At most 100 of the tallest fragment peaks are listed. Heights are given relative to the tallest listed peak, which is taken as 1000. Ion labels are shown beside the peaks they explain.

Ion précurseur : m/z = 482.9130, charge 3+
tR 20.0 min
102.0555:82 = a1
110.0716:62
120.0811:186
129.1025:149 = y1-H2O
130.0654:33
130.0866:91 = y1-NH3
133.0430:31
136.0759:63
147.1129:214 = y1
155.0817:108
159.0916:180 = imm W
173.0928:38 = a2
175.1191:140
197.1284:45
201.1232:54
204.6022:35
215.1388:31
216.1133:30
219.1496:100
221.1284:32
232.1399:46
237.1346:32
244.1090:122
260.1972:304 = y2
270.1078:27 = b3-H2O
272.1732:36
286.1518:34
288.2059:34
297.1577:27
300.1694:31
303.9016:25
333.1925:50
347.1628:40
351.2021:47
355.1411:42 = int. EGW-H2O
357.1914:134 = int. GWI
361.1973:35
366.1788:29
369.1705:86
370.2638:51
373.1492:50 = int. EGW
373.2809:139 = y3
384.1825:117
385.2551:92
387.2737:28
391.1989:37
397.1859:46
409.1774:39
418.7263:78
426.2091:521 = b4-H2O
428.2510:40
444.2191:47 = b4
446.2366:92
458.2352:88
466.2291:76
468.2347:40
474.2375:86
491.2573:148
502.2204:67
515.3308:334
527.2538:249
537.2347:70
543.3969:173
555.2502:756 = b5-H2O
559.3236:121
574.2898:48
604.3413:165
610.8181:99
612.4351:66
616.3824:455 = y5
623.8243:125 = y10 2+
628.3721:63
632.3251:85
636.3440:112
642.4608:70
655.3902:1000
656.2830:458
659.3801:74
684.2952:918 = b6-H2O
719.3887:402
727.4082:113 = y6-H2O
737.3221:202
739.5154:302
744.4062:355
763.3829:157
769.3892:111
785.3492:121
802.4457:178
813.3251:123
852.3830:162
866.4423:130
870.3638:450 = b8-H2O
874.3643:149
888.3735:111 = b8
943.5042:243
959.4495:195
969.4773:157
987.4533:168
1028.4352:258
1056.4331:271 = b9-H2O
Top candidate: EASREEEGWIIK (almost certain, 99%)
Mods: none | Molecular formula: C63H99N17O22 | Share of listed intensity explained: 36% | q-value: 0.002 | Neutral mass: 1445.717 Da | Stretches of unproven order: E1-A2, S3-R4

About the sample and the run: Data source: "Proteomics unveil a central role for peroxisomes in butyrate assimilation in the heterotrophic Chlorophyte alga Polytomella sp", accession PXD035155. The sample was prepared from Polytomella sp. SAG 198.80. Experimental condition: strain: SAG 198.80; material: cells; medium: HAP medium with acetate (1 gC/L); time: exponential growth phase. Protease: trypsin. Spectra from Q Exactive HF.